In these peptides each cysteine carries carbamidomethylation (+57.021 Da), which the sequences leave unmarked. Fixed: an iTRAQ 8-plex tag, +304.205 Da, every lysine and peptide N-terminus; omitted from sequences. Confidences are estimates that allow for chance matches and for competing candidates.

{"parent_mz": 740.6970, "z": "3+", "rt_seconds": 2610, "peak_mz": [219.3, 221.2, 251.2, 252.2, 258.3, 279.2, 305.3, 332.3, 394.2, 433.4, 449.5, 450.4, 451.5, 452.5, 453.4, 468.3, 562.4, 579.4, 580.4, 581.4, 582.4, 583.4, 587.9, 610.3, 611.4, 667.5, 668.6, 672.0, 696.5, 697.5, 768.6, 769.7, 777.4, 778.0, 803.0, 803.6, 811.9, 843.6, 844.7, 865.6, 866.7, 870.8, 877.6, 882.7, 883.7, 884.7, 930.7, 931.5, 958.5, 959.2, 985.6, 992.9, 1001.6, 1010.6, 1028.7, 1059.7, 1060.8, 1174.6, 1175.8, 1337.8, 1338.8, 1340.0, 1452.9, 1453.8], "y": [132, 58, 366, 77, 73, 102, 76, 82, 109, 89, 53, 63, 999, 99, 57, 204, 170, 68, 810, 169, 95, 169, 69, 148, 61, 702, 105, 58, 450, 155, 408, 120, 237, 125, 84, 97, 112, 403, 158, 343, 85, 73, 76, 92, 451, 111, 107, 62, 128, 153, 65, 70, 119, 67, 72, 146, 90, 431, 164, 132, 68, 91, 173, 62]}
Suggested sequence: YDLFSEDYDTSEK, 99%
Modifications: only the fixed ones
Chemical formula: C85[13C]14H146N20[15N]2O35
Precursor error: -1.8 ppm
Explained intensity: 69%
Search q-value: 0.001
From protein: Synaptojanin-1 (Synj1, Q62910)
Identified fragments:
451.5 y1+
580.4 y2+
667.5 y3+
768.6 y4+
883.7 y5+
468.3 b1+
583.4 b2+
696.5 b3+
843.6 b4+
930.7 b5+
1059.7 b6+
1174.6 b7+
587.9 b7++
1337.8 b8+
1452.9 b9+
777.4 b10++
433.4 y1-H2O+
865.6 y5-H2O+
1028.7 y6-H2O+
452.5 y1+ isotope
668.6 y3+ isotope
697.5 b3+ isotope
769.7 y4+ isotope
844.7 b4+ isotope
866.7 y5-H2O+ isotope
884.7 y5+ isotope
931.5 b5+ isotope
1060.8 b6+ isotope
1175.8 b7+ isotope
1338.8 b8+ isotope
1453.8 b9+ isotope

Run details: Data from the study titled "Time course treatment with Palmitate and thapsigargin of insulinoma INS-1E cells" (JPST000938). The origin of the sample is Rattus rattus. Experimental condition: material: INS-1E insulinoma cells; strain: INS-1E. The protease here was trypsin. Mass spectrometer: LTQ Orbitrap Velos. Fragmentation method: CID. Fragment tolerance: 0.5 m/z.